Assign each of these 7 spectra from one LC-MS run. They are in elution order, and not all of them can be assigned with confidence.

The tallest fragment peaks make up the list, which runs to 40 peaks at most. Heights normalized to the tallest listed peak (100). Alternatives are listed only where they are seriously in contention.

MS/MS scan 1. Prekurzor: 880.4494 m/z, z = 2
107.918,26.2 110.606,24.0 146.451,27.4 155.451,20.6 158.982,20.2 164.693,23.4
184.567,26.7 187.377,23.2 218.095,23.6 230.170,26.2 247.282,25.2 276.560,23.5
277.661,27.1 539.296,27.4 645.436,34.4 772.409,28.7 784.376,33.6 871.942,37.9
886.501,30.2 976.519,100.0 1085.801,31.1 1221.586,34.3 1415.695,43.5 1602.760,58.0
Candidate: [+229.1629]-DGTSGHP[+15.9949]GPIGPP[+15.9949]GPR
Assignment confidence: 30%
Alternative assignments: n/a
Annotation:
539.296: y5
976.519: y10
1415.695: y15
784.376: b6
871.942: parent-NH3²⁺
230.170: cleaved tag

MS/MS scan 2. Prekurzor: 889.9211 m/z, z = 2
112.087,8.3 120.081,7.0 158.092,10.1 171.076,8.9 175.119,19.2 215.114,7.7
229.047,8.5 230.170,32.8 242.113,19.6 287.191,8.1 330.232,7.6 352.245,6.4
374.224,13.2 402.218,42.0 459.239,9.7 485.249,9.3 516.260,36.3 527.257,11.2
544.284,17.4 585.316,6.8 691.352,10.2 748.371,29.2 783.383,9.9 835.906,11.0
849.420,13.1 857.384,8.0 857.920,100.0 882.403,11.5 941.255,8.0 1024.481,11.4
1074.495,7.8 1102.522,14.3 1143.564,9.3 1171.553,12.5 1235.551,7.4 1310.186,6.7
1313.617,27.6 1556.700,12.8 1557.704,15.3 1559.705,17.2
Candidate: [+229.1629]-GDGGPP[+15.9949]GM[+15.9949]TGFP[+15.9949]GAAGR
Assignment confidence: 70%
Alternative assignments: n/a
Annotation:
175.119: y1
544.284: y6
691.352: y7
748.371: y8
849.420: y9
287.191: b1
402.218: b2
459.239: b3
516.260: b4
783.383: b7
1235.551: b11
158.092: y1-NH3
215.114: y2-NH3
527.257: y6-NH3
1102.522: y12-CH4SO
1313.617: y15-CH4SO
1024.481: b10-CH4SO
1171.553: b11-CH4SO
374.224: a2
857.920: parent-CH4SO²⁺
242.113: internal-P[+15.9949]GA
112.087: R-NH3 immonium
120.081: F immonium
230.170: cleaved tag

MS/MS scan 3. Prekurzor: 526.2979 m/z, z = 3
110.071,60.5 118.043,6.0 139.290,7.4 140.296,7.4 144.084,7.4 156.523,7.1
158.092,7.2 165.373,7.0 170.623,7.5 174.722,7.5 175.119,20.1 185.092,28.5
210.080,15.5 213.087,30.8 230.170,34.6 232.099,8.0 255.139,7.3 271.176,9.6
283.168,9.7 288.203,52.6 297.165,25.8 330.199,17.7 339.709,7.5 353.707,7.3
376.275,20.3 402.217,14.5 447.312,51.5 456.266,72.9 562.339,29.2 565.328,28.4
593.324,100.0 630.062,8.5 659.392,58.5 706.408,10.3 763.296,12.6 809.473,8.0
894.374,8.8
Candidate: [+229.1629]-PEHIPDPDAK[+229.1629]
Assignment confidence: 99%
Alternative assignments: n/a
Error: +3.6 ppm
From protein: Calreticulin (CALR, P15253)
Position in protein: 239-248
Annotation:
376.275: y1
447.312: y2
562.339: y3
659.392: y4
330.199: y4²⁺
456.266: b2
593.324: b3
297.165: b3²⁺
706.408: b4
353.707: b4²⁺
565.328: a3
185.092: internal-PD-CO
213.087: internal-PD
110.071: H immonium
230.170: cleaved tag

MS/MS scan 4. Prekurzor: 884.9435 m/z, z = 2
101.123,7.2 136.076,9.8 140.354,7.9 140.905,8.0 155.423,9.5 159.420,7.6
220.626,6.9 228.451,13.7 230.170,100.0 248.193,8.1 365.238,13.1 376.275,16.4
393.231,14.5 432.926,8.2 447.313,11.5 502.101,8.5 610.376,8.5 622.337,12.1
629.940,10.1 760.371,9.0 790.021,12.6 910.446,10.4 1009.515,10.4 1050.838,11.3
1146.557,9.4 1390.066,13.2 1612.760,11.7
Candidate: [+229.1629]-YTQSNSVC[+45.9877]YAK[+229.1629] as its M+1 isotope
Assignment confidence: 99%
Alternative assignments: n/a
From protein: Bifunctional purine biosynthesis protein ATIC (ATIC, U3KMZ3)
Position in protein: 450-460
Annotation:
376.275: y1
447.313: y2
610.376: y3
1146.557: y8
393.231: b1
622.337: b3
910.446: b6
1009.515: b7
365.238: a1
136.076: Y immonium
230.170: cleaved tag

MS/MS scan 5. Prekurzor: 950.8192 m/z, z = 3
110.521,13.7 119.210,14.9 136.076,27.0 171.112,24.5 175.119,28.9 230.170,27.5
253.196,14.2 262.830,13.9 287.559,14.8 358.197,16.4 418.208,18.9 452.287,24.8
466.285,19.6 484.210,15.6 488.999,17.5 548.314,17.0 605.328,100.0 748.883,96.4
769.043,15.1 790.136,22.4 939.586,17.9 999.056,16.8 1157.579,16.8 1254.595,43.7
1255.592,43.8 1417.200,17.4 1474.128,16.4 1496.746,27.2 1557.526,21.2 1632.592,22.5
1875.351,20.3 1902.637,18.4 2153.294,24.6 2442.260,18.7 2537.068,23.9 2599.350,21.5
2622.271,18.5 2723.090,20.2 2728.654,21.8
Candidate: [+229.1629]-K[+229.1629]SEQYDTADVPTYEEVTPYR as its M+1 isotope
Assignment confidence: 90%
Alternative assignments: n/a
From protein: MAGUK p55 subfamily member 7 (MPP7, U3KP89)
Position in protein: 355-374
Annotation:
175.119: y1
1254.595: y10
466.285: b4²⁺
605.328: b6²⁺
1496.746: b9
748.883: b9²⁺
1157.579: b16²⁺
418.208: y3-NH3
136.076: Y immonium
230.170: cleaved tag
1255.592: y10 M+1

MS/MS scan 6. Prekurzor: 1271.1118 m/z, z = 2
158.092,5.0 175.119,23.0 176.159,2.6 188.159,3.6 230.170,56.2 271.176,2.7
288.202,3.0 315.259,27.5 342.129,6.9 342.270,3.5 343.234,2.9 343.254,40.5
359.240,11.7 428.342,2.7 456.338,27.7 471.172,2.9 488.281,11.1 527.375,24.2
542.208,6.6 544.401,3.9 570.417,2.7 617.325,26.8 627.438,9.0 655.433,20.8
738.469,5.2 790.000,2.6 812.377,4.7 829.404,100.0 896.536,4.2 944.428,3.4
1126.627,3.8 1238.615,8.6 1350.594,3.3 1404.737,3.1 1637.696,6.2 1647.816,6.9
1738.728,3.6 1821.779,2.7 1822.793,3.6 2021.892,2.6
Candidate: [+229.1629]-ILAQM[+15.9949]TGTEFMQDPDEEALR as its M+1 isotope
Assignment confidence: 98%
Alternative assignments: n/a
From protein: LIM domain binding 3 (LDB3, A0A5F9D453)
Position in protein: 334-353
Annotation:
175.119: y1
288.202: y2
359.240: y3
488.281: y4
617.325: y5
829.404: y7
944.428: y8
1350.594: y11
1637.696: y14
343.254: b1
456.338: b2
527.375: b3
655.433: b4
158.092: y1-NH3
271.176: y2-NH3
812.377: y7-NH3
738.469: b5-CH4SO
896.536: b7-CH4SO
1126.627: b9-CH4SO
1404.737: b11-CH4SO
1647.816: b13-CH4SO
315.259: a1
428.342: a2
627.438: a4
1238.615: parent-CH4SO²⁺
342.129: internal-PDE
471.172: internal-PDEE
542.208: internal-PDEEA
230.170: cleaved tag

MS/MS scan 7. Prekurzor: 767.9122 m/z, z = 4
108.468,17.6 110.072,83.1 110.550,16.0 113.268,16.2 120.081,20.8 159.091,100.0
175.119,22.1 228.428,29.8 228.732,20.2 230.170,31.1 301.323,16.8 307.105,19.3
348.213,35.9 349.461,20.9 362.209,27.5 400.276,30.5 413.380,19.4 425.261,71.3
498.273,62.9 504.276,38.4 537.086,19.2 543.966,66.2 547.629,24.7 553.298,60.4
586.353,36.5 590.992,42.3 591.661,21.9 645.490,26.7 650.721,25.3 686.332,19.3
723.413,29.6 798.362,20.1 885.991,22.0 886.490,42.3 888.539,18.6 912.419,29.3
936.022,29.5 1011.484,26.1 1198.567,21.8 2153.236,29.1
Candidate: [+229.1629]-GIWHNDNK[+229.1629]SFLVWVNEEDHLR as its M+2 isotope
Assignment confidence: 75%
Alternative assignments: [+229.1629]-GIWHNDN[+0.9840]K[+229.1629]SFLVWVNEEDHLR as its M+1 isotope (5%); [+229.1629]-GIWHN[+0.9840]DNK[+229.1629]SFLVWVNEEDHLR as its M+1 isotope (5%)
Either deamidation, or the instrument picked a heavier isotope.
From protein: Creatine kinase M-type (CKM, P00563)
Position in protein: 216-236
Annotation (top candidate):
175.119: y1
425.261: y3
912.419: y7
1011.484: y8
400.276: b2
586.353: b3
723.413: b4
362.209: b4²⁺
504.276: b9³⁺
553.298: b10³⁺
885.991: b11²⁺
590.992: b11³⁺
110.072: H immonium
120.081: F immonium
159.091: W immonium
230.170: cleaved tag
886.490: b11²⁺ M+1

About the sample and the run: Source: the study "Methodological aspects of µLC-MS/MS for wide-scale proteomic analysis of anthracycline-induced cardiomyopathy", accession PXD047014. Species sampled: Oryctolagus cuniculus. LV myocardium lysed in SDC/urea, TCEP/MMTS, acetone precipitation, Lys-C/trypsin digestion, TMT 10-plex labelling and pooling, high-pH reversed-phase fractionation, microflow (HALO C18, 1 mm) or nanoflow LC on Q Exactive Plus, positive mode MS2. Conditions of this sample: strain: New Zealand White; material: left ventricular myocardium; tmt channels: daunorubicin-treated and saline control, 3 animals each. Enzyme: trypsin. MS/MS fragmentation: HCD.